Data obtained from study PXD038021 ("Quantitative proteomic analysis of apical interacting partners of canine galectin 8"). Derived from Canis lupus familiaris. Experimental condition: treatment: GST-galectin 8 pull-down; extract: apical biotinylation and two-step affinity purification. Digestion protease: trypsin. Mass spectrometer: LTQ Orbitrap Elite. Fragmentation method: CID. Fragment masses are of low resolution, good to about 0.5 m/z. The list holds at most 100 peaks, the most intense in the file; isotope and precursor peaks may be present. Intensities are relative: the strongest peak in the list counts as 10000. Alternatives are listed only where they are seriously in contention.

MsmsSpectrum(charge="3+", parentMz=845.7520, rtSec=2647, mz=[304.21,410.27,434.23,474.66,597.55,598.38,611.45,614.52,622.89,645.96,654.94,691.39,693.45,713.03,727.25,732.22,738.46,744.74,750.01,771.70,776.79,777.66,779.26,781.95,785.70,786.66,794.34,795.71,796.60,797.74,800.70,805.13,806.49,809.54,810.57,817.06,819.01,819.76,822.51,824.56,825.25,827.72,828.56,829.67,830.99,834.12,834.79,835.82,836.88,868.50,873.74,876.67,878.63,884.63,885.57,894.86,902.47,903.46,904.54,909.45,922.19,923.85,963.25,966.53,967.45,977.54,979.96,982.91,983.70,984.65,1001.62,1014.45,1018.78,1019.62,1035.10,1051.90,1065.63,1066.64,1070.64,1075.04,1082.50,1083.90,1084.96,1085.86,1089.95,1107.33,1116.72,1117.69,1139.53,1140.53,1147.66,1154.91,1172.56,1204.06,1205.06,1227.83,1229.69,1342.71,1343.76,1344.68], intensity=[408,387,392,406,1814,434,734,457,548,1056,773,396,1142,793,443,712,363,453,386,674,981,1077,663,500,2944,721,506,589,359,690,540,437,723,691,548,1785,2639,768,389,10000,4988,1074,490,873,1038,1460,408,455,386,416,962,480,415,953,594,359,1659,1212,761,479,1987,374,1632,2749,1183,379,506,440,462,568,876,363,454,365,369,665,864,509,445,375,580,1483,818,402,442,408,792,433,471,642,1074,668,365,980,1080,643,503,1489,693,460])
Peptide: KLQIQC(pam)VVEDDKVGTDM(ox)LEER, 70%
Precursor neutral mass: 2534.234 Da
Peak identities: 304.21 -> y2 +ER; 693.45 -> y5 +M(ox)LE; 909.45 -> y7 +TD; 966.53 -> y8 +G; 1065.63 -> y9 +V; 597.55 -> y10^2 +K; 654.94 -> y11^2 +D; 963.25 -> y16^2; 1083.90 -> y18^2 +IQ; 1147.66 -> y19^2 +Q; 1204.06 -> y20^2 +L; 611.45 -> b5; 884.63 -> b7 +C(pam)V; 983.70 -> b8 +V; 1227.83 -> b10 +ED; 1342.71 -> b11 +D; 922.19 -> b16^2; 645.96 -> y11-H2O^2; 776.79 -> y13^2 or b13-H2O^2; 785.70 -> b13^2 or b6; 885.57 -> b7 isotope; 967.45 -> y8 isotope; 1066.64 -> y9 isotope; 1343.76 -> b11 isotope